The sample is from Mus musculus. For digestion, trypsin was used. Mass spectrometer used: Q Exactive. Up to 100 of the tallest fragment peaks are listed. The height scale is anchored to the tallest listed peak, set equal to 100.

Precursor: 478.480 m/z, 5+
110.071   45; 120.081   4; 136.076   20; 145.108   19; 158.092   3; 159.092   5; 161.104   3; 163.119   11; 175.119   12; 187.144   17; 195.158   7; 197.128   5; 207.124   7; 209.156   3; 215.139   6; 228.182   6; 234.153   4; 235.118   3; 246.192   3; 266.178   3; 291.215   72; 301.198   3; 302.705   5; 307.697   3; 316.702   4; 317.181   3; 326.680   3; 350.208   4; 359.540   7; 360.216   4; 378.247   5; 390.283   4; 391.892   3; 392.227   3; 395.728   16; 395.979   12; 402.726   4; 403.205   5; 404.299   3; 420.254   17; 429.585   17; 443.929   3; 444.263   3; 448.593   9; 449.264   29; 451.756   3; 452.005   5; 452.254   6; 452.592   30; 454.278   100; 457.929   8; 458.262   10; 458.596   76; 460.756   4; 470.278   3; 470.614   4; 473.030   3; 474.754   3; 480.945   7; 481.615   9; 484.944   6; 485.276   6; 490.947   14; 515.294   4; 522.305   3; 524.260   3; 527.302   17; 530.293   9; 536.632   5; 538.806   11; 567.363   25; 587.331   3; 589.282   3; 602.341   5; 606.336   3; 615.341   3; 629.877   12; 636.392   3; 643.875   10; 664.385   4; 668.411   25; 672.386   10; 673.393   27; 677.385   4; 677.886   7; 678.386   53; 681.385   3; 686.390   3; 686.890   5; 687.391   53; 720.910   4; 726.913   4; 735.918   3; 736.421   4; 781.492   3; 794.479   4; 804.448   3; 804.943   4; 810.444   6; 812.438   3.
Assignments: 110.071 is immonium H, 136.076 is immonium Y, 145.108 is cleaved tag, 187.144 is int. LT-CO, 197.128 is int. LT-H2O, 207.124 is int. PH-CO, 209.156 is b1++, 215.139 is int. LT, 235.118 is int. PH, 266.178 is b2++, 291.215 is y1, 307.697 is b3-H2O++, 316.702 is b3++, 359.540 is b7+++, 360.216 is b4++, 391.892 is b8+++, 392.227 is b8+++ isotope, 429.585 is b9+++, 454.278 is y2, 458.596 is b10+++, 460.756 is b6++, 490.947 is b11+++, 530.293 is b7-NH3++, 536.632 is b12+++, 538.806 is b7++, 567.363 is y3, 587.331 is b8++, 643.875 is b9++, 668.411 is y4, 678.386 is b10-H2O++, 687.391 is b10++, 726.913 is b11-H2O++, 735.918 is b11++, 736.421 is b11++ isotope, 781.492 is y5, 804.448 is b12++, 804.943 is b12++ isotope
Peptide call: [+144.1021]-K[+144.1021]NTSSNRPLSPHLTIYK[+144.1021] 99%
Mods: an iTRAQ 4-plex tag on the N-terminus, an iTRAQ 4-plex tag on K1 and an iTRAQ 4-plex tag on K17; Chemical formula: C98[13C]9H178N29[15N]3O29; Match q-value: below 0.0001; Source protein: Succinate dehydrogenase cytochrome b560 subunit, mitochondrial (Sdhc, Q9CZB0); Protein's organism: Mus musculus; Precursor neutral mass: 2387.364 Da; Order taken from the database: S5-N6